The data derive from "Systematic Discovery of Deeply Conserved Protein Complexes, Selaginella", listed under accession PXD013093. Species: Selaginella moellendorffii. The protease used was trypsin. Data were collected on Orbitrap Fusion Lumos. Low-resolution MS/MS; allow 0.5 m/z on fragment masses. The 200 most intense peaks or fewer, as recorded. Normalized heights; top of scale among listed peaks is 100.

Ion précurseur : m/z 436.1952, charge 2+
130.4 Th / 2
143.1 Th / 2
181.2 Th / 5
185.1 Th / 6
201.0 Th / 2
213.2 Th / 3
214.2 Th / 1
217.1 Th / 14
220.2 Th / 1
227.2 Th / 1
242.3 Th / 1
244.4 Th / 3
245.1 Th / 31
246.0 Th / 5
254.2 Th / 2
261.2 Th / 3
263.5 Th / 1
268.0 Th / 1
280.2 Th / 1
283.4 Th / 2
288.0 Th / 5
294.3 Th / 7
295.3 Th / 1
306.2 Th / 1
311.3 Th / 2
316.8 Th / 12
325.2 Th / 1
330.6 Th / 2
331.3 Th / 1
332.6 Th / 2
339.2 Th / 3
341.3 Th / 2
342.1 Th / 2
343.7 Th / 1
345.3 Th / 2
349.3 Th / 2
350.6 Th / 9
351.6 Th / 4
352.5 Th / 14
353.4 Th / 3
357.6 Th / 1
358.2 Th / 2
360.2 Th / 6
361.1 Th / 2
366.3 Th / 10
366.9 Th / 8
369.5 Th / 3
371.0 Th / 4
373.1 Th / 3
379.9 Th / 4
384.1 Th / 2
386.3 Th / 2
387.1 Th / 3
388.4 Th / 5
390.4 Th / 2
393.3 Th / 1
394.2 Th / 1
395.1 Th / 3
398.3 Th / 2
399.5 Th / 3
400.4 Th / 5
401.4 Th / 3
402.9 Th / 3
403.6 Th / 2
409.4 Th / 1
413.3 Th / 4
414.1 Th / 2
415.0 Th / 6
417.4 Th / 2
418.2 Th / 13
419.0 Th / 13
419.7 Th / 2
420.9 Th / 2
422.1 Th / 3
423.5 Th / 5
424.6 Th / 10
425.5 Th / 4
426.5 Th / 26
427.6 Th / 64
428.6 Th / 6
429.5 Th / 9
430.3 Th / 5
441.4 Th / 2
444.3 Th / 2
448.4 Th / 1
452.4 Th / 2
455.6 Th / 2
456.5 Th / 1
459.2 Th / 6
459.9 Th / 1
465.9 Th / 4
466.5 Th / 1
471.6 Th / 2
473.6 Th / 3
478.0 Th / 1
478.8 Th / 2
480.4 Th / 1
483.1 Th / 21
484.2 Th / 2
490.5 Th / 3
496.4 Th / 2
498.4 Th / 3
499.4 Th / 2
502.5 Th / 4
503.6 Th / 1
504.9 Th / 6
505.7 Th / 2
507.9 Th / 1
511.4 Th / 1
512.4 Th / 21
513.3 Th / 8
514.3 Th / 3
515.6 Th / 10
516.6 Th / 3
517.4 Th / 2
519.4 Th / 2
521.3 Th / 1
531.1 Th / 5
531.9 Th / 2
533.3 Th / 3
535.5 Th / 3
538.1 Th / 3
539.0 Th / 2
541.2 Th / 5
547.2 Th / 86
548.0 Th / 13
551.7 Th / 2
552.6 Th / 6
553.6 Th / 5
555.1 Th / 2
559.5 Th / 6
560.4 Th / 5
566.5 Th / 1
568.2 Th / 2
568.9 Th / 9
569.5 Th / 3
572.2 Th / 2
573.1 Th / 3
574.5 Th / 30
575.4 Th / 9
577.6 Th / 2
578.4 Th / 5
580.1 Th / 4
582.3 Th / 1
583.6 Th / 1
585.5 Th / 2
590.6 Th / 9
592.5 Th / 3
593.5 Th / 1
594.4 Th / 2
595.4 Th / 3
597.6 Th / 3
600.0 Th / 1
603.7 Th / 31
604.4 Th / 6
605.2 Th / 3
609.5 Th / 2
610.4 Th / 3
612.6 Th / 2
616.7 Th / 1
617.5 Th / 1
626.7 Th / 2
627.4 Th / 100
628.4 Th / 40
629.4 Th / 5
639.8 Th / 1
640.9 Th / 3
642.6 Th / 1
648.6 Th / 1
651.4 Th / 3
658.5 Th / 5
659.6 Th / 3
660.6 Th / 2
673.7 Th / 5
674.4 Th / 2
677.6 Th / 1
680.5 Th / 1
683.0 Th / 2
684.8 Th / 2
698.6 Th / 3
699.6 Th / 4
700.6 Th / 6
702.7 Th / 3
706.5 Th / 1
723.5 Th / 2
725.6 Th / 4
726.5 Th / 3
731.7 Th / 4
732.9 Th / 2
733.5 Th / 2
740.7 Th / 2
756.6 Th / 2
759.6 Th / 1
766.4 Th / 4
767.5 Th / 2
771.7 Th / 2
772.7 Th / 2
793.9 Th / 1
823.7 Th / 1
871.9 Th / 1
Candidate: DEDAFFK
Confidence: leaning
Marked peaks:
- 217.1: a2+
- 245.1: b2+
- 294.3: y2+
- 360.2: b3+
- 427.6: precursor-H2O++
- 512.4: y4+
- 513.3: y4+ isotope
- 627.4: y5+
- 628.4: y5+ isotope